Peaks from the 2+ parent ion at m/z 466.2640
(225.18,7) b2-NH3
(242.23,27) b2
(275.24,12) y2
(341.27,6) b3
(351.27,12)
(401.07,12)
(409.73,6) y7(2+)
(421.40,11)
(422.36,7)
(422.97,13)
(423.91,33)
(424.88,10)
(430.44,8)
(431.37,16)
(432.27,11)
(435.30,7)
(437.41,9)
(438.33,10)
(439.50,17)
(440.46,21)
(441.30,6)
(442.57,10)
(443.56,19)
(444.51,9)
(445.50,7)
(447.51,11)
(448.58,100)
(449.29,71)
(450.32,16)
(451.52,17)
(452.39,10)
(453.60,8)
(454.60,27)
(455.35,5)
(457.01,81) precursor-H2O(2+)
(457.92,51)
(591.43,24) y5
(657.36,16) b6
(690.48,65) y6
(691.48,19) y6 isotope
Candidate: IQVSNDKK, high
Molecular formula: C39H70N12O14
Precursor mass error: +0.0 ppm
Explained intensity: 32%
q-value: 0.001

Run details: The sample originates from Clostridioides difficile 050-P50-2011. The sample: material: cells (cytoplasmic proteome); genotype: wild type; treatment: high iron; dose: 15 µM iron; time: exponential growth phase; medium: Clostridium difficile minimal medium (CDMM). The proteins had been digested by trypsin. Setup: LTQ Orbitrap Elite, CID. Fragment tolerance: 0.5 m/z.